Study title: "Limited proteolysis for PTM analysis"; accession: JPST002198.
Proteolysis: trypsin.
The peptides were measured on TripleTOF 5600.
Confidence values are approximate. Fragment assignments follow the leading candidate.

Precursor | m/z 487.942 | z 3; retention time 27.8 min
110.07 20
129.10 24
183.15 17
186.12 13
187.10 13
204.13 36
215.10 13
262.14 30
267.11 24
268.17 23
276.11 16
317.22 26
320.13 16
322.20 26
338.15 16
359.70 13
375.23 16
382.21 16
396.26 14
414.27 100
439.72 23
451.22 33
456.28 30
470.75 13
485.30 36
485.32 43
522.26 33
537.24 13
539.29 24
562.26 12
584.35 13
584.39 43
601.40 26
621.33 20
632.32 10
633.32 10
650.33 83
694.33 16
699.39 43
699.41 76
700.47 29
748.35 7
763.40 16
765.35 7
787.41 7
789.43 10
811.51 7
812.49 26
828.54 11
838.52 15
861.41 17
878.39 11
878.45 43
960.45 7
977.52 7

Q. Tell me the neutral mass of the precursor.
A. 1460.804 Da, where the mass equals 3 times (m/z − 1.00728).

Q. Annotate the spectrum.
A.
110.07 → imm H
129.10 → y1-H2O
186.12 → y2-H2O
187.10 → y2-NH3
204.13 → y2
215.10 → int DV
268.17 → int VAP
317.22 → y3
382.21 → b7 2+
396.26 → y4-H2O
414.27 → y4
439.72 → b8 2+
451.22 → b4
485.30 → y5
522.26 → b5
621.33 → b12-NH3 2+
632.32 → b6-H2O
650.33 → b6
699.41 → y7
763.40 → b7
812.49 → y8
861.41 → b8-NH3
878.45 → b8

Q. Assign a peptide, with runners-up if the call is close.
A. LAHEAQLDVAPLGK - almost certain